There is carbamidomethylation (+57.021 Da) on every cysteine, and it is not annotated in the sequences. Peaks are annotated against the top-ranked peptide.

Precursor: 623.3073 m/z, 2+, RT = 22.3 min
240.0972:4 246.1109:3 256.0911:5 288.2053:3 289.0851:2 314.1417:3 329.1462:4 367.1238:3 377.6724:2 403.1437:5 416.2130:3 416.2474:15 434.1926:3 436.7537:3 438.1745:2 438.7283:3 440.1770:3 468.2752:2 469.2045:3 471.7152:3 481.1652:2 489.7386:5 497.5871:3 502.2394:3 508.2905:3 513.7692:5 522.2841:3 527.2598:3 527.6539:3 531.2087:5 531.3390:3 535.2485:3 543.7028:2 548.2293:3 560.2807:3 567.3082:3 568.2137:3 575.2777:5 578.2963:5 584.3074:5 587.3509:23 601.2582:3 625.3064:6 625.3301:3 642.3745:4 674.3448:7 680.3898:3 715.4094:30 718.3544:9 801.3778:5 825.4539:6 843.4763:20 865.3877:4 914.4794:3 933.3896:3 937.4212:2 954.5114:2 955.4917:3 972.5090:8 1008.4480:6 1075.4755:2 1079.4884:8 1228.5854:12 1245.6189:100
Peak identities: 1245.62: precursor+ | 715.41: y6+ | 587.35: y5+ | 843.48: y7+ | 972.51: y8+ | 825.45: y7-H2O+ | 256.09: b3-H2O+ | 403.14: b4+ | 531.21: b5+ | 513.77: y9-NH3++ | 329.15: AEQ internal | 288.21: y2+ | 246.11: a3+ | 522.28: y9++ | 955.49: y8-NH3+ | 954.51: y8-H2O+
Possible sequences:
1. DSAEQQGIEIR (prob. 99%)
Elemental formula: C50H84N16O21
Precursor mass error: +0.3 ppm
Intensity explained: 53%
From protein: Translation initiation factor IF-2 (infB, Q57AA0)
Location: 826-836

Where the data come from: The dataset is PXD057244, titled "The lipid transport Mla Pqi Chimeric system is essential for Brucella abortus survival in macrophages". The specimen is from Brucella abortus. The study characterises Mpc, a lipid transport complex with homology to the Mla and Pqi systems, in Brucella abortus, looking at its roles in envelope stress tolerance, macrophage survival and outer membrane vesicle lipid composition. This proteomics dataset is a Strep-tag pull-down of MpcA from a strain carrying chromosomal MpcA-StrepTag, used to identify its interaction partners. The sample: material: cell lysate; extract: Strep-tag affinity pull-down of MpcA (MagStrep XT beads). The protease here was trypsin. The instrument used was timsTOF Pro.